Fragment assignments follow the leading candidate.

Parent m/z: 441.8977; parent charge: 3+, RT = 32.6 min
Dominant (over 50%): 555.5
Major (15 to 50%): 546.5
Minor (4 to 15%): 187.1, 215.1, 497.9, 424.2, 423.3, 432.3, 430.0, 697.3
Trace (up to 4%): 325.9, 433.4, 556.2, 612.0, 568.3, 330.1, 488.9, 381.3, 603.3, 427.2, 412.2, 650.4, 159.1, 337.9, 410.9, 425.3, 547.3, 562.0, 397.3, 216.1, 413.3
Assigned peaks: y9++ (555.5) | y9-H2O++ (546.5) | a2+ (187.1) | b2+ (215.1) | y3+ (424.2) | y10++ (612.0) | y3+ M+1 (425.3)
Sequence: TILTNLDEYNK [0.85]
Modified residues: none | Elemental formula: C58H94N14O21 | Precursor error: -0.4 ppm | Matched intensity: 72% | Neutral mass: 1322.671 Da | Stretches of unproven order: L3-E8, Y9-K11

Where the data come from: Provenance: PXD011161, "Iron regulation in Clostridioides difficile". This one is from Clostridioides difficile 050-P50-2011. Cells lysed by sonication in urea/thiourea/CHAPS buffer, acetone precipitation, SDS-PAGE with lanes cut into 10 slices, in-gel trypsin digestion; nanoLC (self-packed C18, 80 min acetic acid/acetonitrile gradient) on an Orbitrap Elite. The sample: material: cells (cytoplasmic proteome); genotype: wild type; treatment: high iron; dose: 15 µM iron; time: exponential growth phase; medium: Clostridium difficile minimal medium (CDMM). Proteins were digested with trypsin. Note that the data were acquired on LTQ Orbitrap Elite with CID fragmentation. Fragment masses are of low resolution, good to about 0.5 m/z.